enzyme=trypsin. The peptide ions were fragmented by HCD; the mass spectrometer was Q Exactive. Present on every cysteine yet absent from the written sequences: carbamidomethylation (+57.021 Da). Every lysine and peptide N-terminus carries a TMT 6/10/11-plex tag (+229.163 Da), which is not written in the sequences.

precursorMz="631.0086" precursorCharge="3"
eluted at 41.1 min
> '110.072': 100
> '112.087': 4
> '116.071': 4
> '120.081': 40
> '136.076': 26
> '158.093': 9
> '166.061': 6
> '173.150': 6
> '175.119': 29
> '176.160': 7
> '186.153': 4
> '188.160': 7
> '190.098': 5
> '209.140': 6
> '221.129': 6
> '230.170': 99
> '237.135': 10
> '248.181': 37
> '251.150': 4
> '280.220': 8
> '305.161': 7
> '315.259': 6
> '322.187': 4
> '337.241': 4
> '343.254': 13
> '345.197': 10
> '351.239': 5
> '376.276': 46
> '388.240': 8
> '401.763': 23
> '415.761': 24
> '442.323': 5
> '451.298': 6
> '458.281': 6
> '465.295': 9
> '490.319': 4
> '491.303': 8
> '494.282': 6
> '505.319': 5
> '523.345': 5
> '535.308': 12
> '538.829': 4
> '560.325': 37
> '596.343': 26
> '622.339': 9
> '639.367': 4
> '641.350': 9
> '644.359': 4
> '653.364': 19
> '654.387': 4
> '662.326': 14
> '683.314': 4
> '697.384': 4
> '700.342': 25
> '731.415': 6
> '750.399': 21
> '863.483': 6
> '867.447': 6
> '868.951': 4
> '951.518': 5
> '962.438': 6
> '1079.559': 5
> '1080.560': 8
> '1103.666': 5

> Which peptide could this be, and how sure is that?
KNEVFN(deam)NYTFR
Probability correct: 0.99
Competing matches: nothing close

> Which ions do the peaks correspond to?
imm. R-NH3 at 112.087, imm. F at 120.081, imm. Y at 136.076, y1-NH3 at 158.093, y1 at 175.119, cleaved tag at 230.170, y2-NH3 at 305.161, y2 at 322.187, b2^2+ at 351.239, b3^2+ at 415.761, b4^2+ at 465.295, b5^2+ at 538.829, b6^2+ at 596.343, b7-H2O^2+ at 644.359, b7^2+ at 653.364, y5-NH3 at 683.314, y5 at 700.342, y7 at 962.438